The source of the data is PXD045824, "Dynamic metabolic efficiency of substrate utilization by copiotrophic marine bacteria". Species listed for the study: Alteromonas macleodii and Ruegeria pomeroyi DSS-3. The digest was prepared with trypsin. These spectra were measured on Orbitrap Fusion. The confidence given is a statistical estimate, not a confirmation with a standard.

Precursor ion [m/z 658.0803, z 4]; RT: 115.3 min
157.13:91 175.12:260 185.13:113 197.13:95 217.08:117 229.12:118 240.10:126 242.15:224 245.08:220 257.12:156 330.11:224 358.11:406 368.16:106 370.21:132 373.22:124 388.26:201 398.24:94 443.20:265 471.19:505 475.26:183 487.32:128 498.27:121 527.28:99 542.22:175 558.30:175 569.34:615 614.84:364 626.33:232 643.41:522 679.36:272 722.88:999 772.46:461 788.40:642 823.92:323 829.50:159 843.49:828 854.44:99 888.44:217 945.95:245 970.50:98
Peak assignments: 175.12 -> y1; 475.26 -> y4; 558.30 -> y9++; 614.84 -> y10++; 679.36 -> y11++; 722.88 -> y12++; 788.40 -> y13++; 823.92 -> y14++; 888.44 -> y15++; 945.95 -> y16++; 242.15 -> b2; 370.21 -> b3; 498.27 -> b4; 626.33 -> b5; 854.44 -> b7; 970.50 -> y8-NH3; 217.08 -> internal SE; 229.12 -> internal LD; 245.08 -> internal DE; 257.12 -> internal QQ
Assignment: LQQQQLDEAMSELQQLRDQTAR (0.99)
Molecular formula: C107H181N35O40S; Monoisotopic mass: 2628.2926 Da; Precursor error: -0.2 ppm; Bonds covered: 14 of 21; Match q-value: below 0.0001; Taxon: Ruegeria pomeroyi; Precursor neutral mass: 2628.292 Da; Order not shown by the fragments: L1-Q2, Q14-D18, Q19-A21